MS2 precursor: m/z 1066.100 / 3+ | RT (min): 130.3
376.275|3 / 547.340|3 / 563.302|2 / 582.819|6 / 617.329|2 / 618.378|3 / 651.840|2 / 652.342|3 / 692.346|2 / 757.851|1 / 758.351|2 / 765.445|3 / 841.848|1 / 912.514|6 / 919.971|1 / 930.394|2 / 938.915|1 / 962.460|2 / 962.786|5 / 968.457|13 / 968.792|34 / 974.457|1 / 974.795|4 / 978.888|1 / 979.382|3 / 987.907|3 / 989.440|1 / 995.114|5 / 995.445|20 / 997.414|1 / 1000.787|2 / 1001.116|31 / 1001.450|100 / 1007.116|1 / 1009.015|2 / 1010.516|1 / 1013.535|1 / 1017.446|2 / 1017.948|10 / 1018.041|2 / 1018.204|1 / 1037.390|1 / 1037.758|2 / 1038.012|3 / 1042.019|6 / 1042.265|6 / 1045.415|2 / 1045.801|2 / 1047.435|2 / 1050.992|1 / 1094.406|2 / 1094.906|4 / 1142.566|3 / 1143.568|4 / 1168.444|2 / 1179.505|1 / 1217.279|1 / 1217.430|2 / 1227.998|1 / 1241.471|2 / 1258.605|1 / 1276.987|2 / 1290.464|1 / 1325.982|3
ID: [TMT6plex]-GFEEK[TMT6plex]DS[Phospho]S[Phospho]NS[Phospho]C[Carbamidomethyl]DDDFFAGNK[TMT6plex] [very likely]
Elemental formula: C118[13C]12H196N28[15N]3O54P3S
Calculated monoisotopic mass: 3195.2791 Da
Cleavages seen: 9 of 19
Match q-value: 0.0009
Protein: Uncharacterized protein (PF3D7_0609700, C6KSU4)
Species: Plasmodium falciparum
Neutral mass: 3195.278 Da
Residues the ladder does not order: G1-E3, K5-D6, S7-D12, G18-N19
Explained peaks:
376.275|3 <y1> / 547.340|3 <y3> / 563.302|2 <b3> / 582.819|6 <b6^2> / 617.329|2 <b7-H3PO4^2> / 618.378|3 <y4> / 651.840|2 <?> / 652.342|3 <?> / 692.346|2 <b4> / 757.851|1 <b9-H3PO4^2> / 758.351|2 <b9-H3PO4^2 iso1> / 765.445|3 <y5> / 841.848|1 <?> / 912.514|6 <y6> / 919.971|1 <?> / 930.394|2 <?> / 938.915|1 <?> / 962.460|2 <?> / 962.786|5 <?> / 968.457|13 <?> / 968.792|34 <?> / 974.457|1 <?> / 974.795|4 <?> / 978.888|1 <?> / 979.382|3 <?> / 987.907|3 <?> / 989.440|1 <?> / 995.114|5 <?> / 995.445|20 <?> / 997.414|1 <?> / 1000.787|2 <?> / 1001.116|31 <?> / 1001.450|100 <?> / 1007.116|1 <?> / 1009.015|2 <?> / 1010.516|1 <y7-NH3> / 1013.535|1 <?> / 1017.446|2 <?> / 1017.948|10 <?> / 1018.041|2 <?> / 1018.204|1 <?> / 1037.390|1 <?> / 1037.758|2 <?> / 1038.012|3 <?> / 1042.019|6 <?> / 1042.265|6 <?> / 1045.415|2 <?> / 1045.801|2 <?> / 1047.435|2 <?> / 1050.992|1 <?> / 1094.406|2 <?> / 1094.906|4 <?> / 1142.566|3 <y8> / 1143.568|4 <y8 iso1> / 1168.444|2 <?> / 1179.505|1 <?> / 1217.279|1 <?> / 1217.430|2 <?> / 1227.998|1 <?> / 1241.471|2 <?> / 1258.605|1 <?> / 1276.987|2 <?> / 1290.464|1 <?> / 1325.982|3 <?>

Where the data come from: The sample is from Plasmodium falciparum 3D7. Experimental condition: strain: 3D7 DiCre PP7-HA:loxP; material: schizonts (saponin-lysed parasite pellet); medium: RPMI 1640 with Albumax II in human erythrocytes; extract: SMOAC phosphopeptide enrichment, basic reversed-phase fractionation; tmt channels: vehicle (DMSO) vs rapamycin-induced PP7 disruption, 5 each; fraction: fraction 4. The peptides result from digestion with trypsin. Precursors were fragmented using CID; instrument: Orbitrap Eclipse.